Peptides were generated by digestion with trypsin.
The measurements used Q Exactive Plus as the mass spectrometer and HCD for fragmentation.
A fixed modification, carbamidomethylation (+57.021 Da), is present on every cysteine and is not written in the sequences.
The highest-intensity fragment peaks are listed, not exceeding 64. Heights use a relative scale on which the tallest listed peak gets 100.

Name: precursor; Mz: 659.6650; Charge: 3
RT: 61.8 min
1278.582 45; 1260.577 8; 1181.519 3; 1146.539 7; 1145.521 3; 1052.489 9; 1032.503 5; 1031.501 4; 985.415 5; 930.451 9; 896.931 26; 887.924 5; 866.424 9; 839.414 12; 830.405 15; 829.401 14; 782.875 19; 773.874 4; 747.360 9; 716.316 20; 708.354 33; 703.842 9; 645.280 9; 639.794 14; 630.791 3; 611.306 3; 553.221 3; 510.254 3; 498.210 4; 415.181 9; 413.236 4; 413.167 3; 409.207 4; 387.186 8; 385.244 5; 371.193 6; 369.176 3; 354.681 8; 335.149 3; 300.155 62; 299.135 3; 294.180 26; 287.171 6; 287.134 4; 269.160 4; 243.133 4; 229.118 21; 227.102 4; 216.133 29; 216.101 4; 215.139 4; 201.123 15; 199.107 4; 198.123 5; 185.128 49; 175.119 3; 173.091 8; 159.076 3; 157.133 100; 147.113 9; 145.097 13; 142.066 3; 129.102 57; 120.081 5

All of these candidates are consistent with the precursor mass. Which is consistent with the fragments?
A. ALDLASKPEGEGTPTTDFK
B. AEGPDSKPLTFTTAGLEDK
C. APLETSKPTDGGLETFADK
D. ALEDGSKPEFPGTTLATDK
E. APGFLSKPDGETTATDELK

ALDLASKPEGEGTPTTDFK, labeled A. The matched b and y ions number 20 for A, 1 for B, 2 for C, 3 for D and 1 for E.

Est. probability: 99%
Identified fragments: y1 = 147.113, y2 = 294.180, y3 = 409.207, y4 = 510.254, y5 = 611.306, y6 = 708.354, y6²⁺ = 354.681, y8 = 866.424, y10 = 1052.489, y11 = 1181.519, y12 = 1278.582, y12²⁺ = 639.794, y13²⁺ = 703.842, y14²⁺ = 747.360, y15²⁺ = 782.875, y16²⁺ = 839.414, y17²⁺ = 896.931, b2 = 185.128, b3 = 300.155, b4 = 413.236, y1-H2O = 129.102, y12-H2O = 1260.577, y12-H2O²⁺ = 630.791, y15-H2O²⁺ = 773.874, y16-H2O²⁺ = 830.405, y17-H2O²⁺ = 887.924, a2 = 157.133, a4 = 385.244, int AS = 159.076, int SK-H2O = 198.123, int TP = 199.107, int LD-CO = 201.123, int SK = 216.133, int PE = 227.102, int LD = 229.118, int ASK-H2O = 269.160, int ASK = 287.171, int DLAS = 387.186, int PEGE = 413.167, int PTTD = 415.181, imm F = 120.081